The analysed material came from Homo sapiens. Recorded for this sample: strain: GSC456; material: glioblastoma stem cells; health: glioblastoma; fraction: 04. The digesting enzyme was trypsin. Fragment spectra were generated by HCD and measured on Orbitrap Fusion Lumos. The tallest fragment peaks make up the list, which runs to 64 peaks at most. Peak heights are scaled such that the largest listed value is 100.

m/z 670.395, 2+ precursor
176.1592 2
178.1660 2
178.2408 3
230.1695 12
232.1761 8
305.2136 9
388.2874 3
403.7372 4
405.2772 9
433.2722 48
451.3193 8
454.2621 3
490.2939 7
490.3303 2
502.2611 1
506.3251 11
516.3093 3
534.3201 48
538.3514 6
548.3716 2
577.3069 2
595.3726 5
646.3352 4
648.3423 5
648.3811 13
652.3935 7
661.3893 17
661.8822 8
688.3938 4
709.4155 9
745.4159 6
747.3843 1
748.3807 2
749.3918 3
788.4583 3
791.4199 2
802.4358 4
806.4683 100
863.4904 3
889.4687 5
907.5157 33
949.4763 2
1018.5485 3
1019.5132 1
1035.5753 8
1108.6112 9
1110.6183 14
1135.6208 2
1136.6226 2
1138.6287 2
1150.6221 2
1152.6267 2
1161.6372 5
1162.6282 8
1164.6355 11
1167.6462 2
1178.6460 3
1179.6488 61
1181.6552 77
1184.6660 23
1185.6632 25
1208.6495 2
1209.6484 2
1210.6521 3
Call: (tmtpro)-QTPGGGSK(tmtpro) - 0.99
Formula: C45[13C]14H100N12[15N]4O18
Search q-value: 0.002
Source protein: Nestin (NES, P48681)
Location: 314-321
Precursor neutral mass: 1338.775 Da
Specificity: one end was not made by the enzyme
Annotation: tag ion = 305.2136; y6++ = 403.7372; a1 = 405.2772; b1 = 433.2722; y1 = 451.3193; y7++ = 454.2621; a2 = 506.3251; b2-H2O = 516.3093; b2 = 534.3201; y2 = 538.3514; y3 = 595.3726; y4 = 652.3935; p-H2O++ = 661.3893; p-NH3++ = 661.8822; b4 = 688.3938; y5 = 709.4155; b5 = 745.4159; y6-H2O = 788.4583; b6 = 802.4358; y6 = 806.4683; b7 = 889.4687; y7 = 907.5157